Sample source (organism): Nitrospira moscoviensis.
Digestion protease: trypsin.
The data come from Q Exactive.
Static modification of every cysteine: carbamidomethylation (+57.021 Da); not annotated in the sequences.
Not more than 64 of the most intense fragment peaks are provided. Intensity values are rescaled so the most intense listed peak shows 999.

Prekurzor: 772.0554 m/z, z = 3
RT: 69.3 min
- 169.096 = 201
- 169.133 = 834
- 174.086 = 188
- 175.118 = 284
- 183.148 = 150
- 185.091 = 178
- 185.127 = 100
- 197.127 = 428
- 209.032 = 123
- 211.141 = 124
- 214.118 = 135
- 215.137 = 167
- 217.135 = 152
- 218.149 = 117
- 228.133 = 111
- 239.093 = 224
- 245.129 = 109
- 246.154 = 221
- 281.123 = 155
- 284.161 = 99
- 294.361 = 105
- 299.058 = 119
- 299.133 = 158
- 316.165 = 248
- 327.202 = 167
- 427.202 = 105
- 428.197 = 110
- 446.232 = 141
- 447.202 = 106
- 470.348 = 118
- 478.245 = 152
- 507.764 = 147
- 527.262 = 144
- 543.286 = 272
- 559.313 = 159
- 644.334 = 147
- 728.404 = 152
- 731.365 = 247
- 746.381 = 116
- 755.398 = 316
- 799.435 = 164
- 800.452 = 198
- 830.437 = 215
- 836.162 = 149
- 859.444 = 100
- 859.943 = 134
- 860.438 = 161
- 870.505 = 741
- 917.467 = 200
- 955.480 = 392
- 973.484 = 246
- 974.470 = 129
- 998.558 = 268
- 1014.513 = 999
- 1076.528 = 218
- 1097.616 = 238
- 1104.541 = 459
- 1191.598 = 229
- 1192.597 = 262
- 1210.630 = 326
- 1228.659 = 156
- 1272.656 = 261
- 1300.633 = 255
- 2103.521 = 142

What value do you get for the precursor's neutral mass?
It comes to 2313.144 Da, via (m/z − 1.00728) × 3.

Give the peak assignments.
y1 175.118; y2 246.154; internal VPS 284.161; y4 446.232; b9-H2O++ 478.245; y10++ 507.764; y5 543.286; y6 644.334; y7 731.365; y8 830.437; y9 917.467; b9-H2O 955.480; b9 973.484; y10 1014.513; a10 1076.528; b10 1104.541; y12 1210.630; a12 1272.656; b12 1300.633

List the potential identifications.
1. DRTVETALSMPVPSVSTPAEAR 0.99
Likely interfering peptide: APFMVQPVIVGTER (2+), giving b2 169.096; b3 316.165; b4 447.202; y8 870.505; y9 998.558; y11 1228.659